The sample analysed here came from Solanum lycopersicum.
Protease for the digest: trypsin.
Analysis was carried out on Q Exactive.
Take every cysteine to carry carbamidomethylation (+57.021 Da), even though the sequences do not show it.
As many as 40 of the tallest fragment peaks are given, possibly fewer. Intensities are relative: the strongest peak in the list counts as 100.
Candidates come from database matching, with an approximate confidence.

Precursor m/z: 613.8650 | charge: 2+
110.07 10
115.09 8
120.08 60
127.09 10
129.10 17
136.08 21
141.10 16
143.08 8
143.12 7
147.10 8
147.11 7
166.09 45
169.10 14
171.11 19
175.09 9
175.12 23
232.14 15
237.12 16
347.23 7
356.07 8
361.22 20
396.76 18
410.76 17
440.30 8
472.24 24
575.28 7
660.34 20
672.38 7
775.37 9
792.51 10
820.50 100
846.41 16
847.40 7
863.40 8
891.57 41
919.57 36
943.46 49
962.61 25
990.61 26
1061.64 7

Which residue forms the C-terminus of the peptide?
Phenylalanine, written F.

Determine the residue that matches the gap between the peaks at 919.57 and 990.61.
The two peaks differ by 71.04; this matches alanine (A), residue mass 71.04.

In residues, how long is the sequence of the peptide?
A total of 12 residues.

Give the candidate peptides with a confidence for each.
LGIRPSPVVAAF
How sure: very high
Could also be: none close

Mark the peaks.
[(820.50, "b8+"), (120.08, "immonium F"), (166.09, "y1+"), (919.57, "b9+"), (990.61, "b10+"), (962.61, "a10+"), (361.22, "b7++"), (171.11, "b2+"), (410.76, "b8++"), (237.12, "y2+"), (792.51, "a8+"), (115.09, "int(AA-CO)"), (440.30, "b4+"), (143.08, "int(AA)"), (143.12, "a2+"), (1061.64, "b11+")]

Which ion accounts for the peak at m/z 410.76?
Ion b8++ is the peak at m/z 410.76: the first 8 residues (LGIRPSPV), charge 2+.

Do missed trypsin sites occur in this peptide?
No missed sites.

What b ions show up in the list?
b2, b4, b7, b8, b9, b10 and b11.

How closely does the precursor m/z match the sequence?
From the calculated m/z, 613.8664, an error of -2.3 ppm follows.